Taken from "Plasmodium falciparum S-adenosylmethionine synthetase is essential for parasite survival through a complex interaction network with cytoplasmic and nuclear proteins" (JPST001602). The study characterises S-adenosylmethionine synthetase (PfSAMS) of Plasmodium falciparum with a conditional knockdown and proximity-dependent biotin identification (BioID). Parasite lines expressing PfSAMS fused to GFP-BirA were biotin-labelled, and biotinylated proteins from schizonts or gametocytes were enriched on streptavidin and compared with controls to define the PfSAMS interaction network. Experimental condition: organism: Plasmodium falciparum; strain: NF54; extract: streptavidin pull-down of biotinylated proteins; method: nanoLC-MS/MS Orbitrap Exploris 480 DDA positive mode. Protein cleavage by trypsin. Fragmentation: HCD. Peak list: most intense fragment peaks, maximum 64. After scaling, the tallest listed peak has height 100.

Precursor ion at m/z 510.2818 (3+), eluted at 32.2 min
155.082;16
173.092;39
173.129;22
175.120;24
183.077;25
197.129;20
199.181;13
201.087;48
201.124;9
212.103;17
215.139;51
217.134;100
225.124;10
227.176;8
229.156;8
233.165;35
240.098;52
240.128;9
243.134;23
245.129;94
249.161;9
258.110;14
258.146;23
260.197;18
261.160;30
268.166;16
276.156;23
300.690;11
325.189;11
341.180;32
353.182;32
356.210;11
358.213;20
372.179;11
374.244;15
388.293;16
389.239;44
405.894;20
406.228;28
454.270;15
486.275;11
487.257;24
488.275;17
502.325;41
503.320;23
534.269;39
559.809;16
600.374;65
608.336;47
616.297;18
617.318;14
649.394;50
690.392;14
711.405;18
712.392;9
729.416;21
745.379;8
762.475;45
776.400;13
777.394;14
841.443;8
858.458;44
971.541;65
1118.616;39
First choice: EAIPFLEEPDKIK (firm)
Formula: C71H113N15O22; Monoisotopic mass: 1527.8185 Da; Backbone bonds with an ion: 10 of 12; Stretches of unproven order: E1-A2, I12-K13
Annotated peaks: 260.197 y2 | 388.293 y3 | 503.320 y4 | 600.374 y5 | 300.690 y5^2 | 729.416 y6 | 858.458 y7 | 971.541 y8 | 486.275 y8^2 | 1118.616 y9 | 559.809 y9^2 | 608.336 y10^2 | 405.894 y10^3 | 201.087 b2 | 711.405 y6-H2O | 712.392 y6-NH3 | 356.210 y6-H2O^2 | 183.077 b2-H2O | 173.092 a2 | 341.180 internal-PDK | 358.213 internal-IPF | 372.179 internal-LEE | 454.270 internal-PDKI | 487.257 internal-PFLE | 616.297 internal-PFLEE | 406.228 y10^3 13C